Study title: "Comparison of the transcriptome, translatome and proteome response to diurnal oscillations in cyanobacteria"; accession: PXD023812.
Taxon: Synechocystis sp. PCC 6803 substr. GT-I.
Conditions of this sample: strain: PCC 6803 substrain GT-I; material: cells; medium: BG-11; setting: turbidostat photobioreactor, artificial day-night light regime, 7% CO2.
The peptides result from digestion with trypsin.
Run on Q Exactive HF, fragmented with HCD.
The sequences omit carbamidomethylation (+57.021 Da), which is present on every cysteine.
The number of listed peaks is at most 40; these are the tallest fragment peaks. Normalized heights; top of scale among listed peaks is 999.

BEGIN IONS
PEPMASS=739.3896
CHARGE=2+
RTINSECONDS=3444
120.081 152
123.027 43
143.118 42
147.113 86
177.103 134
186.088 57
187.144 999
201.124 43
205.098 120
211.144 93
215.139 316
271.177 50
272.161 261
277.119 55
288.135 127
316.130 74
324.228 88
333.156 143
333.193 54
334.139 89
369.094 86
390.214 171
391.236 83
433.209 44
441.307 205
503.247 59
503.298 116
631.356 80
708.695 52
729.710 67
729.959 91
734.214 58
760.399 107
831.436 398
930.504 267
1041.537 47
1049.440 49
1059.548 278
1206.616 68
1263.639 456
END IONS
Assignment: TLGFEVAEQLGWK
Probability: 0.99
Next best: none in contention
Chemical formula: C69H104N16O20; Calculated mass: 1476.7613 Da; Precursor error: +2.3 ppm; Share of listed intensity explained: 75%; Bond coverage: 11 of 12; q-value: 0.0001; Protein: Threonine synthase (thrC, P73711); Organism: Synechocystis sp.; Observed mass: 1476.765 Da; Residues the ladder does not order: T1-L2
Fragment annotation:
120.081: imm(F)
147.113: y1
177.103: int. GF-CO
187.144: a2
205.098: int. GF
215.139: b2
272.161: b3
277.119: int. FE
316.130: int. GFE-H2O
333.193: y2
334.139: int. GFE
390.214: y3
433.209: int. GFEV
503.298: y4
631.356: y5
760.399: y6
831.436: y7
930.504: y8
1041.537: y9-H2O
1059.548: y9
1206.616: y10
1263.639: y11